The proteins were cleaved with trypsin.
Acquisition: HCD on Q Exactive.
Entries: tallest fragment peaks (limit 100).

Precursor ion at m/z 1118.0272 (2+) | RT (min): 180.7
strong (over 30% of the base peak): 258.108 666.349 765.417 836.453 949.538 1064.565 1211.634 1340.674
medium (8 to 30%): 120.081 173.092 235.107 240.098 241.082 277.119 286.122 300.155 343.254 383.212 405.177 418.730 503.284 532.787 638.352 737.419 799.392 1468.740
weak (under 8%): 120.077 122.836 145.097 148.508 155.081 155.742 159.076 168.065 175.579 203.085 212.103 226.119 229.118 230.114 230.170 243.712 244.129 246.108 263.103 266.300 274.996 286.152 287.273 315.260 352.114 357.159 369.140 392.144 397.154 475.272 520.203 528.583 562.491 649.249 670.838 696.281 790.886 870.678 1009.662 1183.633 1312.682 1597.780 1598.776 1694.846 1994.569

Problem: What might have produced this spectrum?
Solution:
1) [+229.1629]-LC[+57.0215]YVALDFEQEMATAASS (99%)

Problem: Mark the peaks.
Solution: 120.081 [imm. F]; 145.097 [int AT-CO]; 155.081 [int AT-H2O]; 159.076 [int AS]; 173.092 [int AT]; 203.085 [int MA]; 212.103 [int AAS-H2O]; 226.119 [int ATA-H2O]; 229.118 [int LD]; 230.114 [int AAS]; 230.170 [cleaved tag]; 235.107 [int DF-CO]; 240.098 [int EQ-H2O]; 244.129 [int ATA]; 246.108 [y(3)-H2O]; 258.108 [int EQ]; 263.103 [int DF]; 277.119 [int FE]; 300.155 [int ALD]; 315.260 [a(1)]; 343.254 [b(1)]; 392.144 [int DFE]; 405.177 [int FEQ]; 503.284 [b(2)]; 520.203 [int DFEQ]; 638.352 [a(3)]; 666.349 [b(3)]; 737.419 [a(4)]; 765.417 [b(4)]; 836.453 [b(5)]; 949.538 [b(6)]; 1064.565 [b(7)]; 1183.633 [a(8)]; 1211.634 [b(8)]; 1312.682 [a(9)]; 1340.674 [b(9)]; 1468.740 [b(10)]; 1597.780 [b(11)]; 1598.776 [b(11)+i]

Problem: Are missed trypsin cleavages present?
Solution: None were missed.

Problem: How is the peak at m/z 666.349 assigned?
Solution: The ion b(3) accounts for m/z 666.349: the first 3 residues (LCY), charge 1+.

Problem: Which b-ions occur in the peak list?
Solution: b1, b2, b3, b4, b5, b6, b7, b8, b9, b10 and b11.

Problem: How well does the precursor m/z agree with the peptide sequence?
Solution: The m/z should be 1118.0292 in theory, so the error is -1.8 ppm.